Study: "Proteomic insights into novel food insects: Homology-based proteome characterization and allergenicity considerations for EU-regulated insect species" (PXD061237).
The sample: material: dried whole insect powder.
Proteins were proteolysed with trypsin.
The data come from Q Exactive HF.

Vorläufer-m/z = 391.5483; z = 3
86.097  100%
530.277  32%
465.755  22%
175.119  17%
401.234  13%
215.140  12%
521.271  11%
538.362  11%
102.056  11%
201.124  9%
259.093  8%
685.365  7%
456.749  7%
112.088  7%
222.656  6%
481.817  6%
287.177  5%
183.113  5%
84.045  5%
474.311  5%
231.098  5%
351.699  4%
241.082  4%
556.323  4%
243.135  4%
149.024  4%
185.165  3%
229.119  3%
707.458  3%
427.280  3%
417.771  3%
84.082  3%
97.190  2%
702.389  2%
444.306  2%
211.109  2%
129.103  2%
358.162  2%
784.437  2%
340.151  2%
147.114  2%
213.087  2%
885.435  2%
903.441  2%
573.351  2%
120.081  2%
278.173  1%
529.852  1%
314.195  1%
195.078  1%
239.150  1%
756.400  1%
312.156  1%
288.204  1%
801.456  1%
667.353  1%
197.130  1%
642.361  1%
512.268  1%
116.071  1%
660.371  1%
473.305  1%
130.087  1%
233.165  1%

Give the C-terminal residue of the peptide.
Arginine (R).

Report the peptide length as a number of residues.
The peptide is 9 residues long.

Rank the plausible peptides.
DLEIERELR
Chance of being right: 95%

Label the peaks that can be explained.
imm. E-H2O 84.045, imm. L/I 86.097, imm. E 102.056, imm. R-NH3 112.088, y1 175.119, a2 201.124, b2-H2O 211.109, int LE-CO 215.140, b2 229.119, int LE 243.135, y4-H2O 2+ 278.173, y4 2+ 287.177, y2 288.204, b3-H2O 340.151, y5 2+ 351.699, b3 358.162, y4-NH3 556.323, y4 573.351, y5-NH3 685.365, y5 702.389, b6 756.400, b7 885.435

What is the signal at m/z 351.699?
The peak at m/z 351.699 belongs to y5 2+, i.e. the last 5 residues (ERELR), charge 2+.

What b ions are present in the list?
b2, b3, b6 and b7.